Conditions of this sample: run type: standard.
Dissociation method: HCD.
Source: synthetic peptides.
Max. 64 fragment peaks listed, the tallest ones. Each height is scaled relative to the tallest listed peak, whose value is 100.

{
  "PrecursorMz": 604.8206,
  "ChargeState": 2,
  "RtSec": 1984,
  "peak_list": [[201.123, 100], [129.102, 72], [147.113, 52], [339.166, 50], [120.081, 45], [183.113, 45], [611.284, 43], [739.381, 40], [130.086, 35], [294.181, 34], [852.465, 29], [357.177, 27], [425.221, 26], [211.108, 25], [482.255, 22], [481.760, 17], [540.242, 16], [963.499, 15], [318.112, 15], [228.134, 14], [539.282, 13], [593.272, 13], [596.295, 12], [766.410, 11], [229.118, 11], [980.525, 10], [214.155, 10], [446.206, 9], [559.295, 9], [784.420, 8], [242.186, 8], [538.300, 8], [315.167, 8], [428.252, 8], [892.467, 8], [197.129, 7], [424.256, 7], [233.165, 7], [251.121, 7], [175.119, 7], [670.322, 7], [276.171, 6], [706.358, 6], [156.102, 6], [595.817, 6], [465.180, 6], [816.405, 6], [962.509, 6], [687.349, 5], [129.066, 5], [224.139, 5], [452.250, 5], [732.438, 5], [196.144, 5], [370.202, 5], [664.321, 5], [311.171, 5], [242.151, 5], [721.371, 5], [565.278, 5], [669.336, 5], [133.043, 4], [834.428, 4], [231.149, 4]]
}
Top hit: EVQLKADMFK [very high, 99%]
Mods: none
Elemental formula: C54H89N13O16S
Calculated mass: 1207.6271 Da
Observed mass: 1207.627 Da
Marked peaks: [(120.081, "immonium F"), (129.102, "y1-H2O"), (130.086, "y1-NH3"), (147.113, "y1"), (201.123, "a2"), (211.108, "b2-H2O"), (214.155, "int QL-CO"), (228.134, "int VQ"), (229.118, "b2"), (242.151, "int QL"), (242.186, "int LK"), (276.171, "y2-H2O"), (294.181, "y2"), (315.167, "int KAD"), (318.112, "int ADM"), (339.166, "b3-H2O"), (357.177, "b3"), (425.221, "y3"), (428.252, "int LKAD"), (446.206, "int KADM"), (452.250, "b4-H2O"), (465.180, "int ADMF"), (481.760, "y8-H2O++"), (482.255, "y8-NH3++"), (593.272, "y5-H2O"), (595.817, "precursor-H2O++"), (611.284, "y5"), (721.371, "y6-H2O"), (739.381, "y6"), (766.410, "b7-H2O"), (784.420, "b7"), (852.465, "y7"), (962.509, "y8-H2O"), (963.499, "y8-NH3"), (980.525, "y8")]